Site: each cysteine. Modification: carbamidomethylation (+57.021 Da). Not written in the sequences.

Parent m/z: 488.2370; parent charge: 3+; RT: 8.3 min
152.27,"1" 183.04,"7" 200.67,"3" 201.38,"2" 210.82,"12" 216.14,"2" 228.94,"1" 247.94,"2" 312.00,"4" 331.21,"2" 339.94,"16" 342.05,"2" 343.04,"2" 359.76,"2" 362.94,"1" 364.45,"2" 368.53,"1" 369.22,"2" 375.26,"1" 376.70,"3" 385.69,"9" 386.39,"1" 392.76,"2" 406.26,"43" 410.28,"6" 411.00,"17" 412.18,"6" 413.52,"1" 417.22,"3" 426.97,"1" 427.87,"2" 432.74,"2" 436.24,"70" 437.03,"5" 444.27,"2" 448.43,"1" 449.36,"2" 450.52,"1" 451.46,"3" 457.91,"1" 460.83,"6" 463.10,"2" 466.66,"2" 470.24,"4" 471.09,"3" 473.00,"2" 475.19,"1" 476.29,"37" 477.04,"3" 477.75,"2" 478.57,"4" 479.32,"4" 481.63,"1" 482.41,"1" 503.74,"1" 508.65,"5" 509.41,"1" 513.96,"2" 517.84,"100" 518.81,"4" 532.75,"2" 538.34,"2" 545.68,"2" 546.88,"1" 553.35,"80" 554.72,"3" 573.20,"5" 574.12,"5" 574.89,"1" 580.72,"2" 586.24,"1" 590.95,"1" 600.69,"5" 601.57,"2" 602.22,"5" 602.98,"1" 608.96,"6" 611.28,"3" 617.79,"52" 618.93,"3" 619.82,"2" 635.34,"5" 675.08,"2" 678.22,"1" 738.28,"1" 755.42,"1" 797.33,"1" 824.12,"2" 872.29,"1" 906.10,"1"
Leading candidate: EVEAYTSHDKQR (firm)
Modifications: none; Monoisotopic mass: 1461.6848 Da; Explained intensity: 53%; Bond coverage: 6 of 11; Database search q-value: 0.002; Precursor neutral mass: 1461.689 Da; Order not fixed by the main ion series: E1-V2, S7-K10, Q11-R12
Explained peaks: y8^2 at 517.84, y9^2 at 553.35, y7^2 at 436.24, y10^2 at 617.79, b4-18 at 411.00, y6^2 at 385.69, b4-18 M+1 at 412.18, b10^2 at 580.72

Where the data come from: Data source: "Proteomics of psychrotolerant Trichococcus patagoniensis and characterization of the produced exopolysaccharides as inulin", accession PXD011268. The sample originates from Trichococcus patagoniensis. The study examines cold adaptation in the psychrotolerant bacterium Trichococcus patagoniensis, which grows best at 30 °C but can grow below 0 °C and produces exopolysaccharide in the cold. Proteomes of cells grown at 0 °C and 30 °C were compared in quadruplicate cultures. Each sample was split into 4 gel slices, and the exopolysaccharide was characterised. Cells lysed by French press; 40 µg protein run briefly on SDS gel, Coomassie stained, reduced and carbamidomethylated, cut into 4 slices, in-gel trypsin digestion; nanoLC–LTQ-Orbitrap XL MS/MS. Experimental condition: strain: DSM 18806T; material: cells; treatment: growth at 30 °C; extract: French press lysate, in-gel tryptic digest; fraction: gel slice d. The digestion used trypsin. Fragmentation mode: CID. Expect fragment mass errors of up to 0.5 m/z.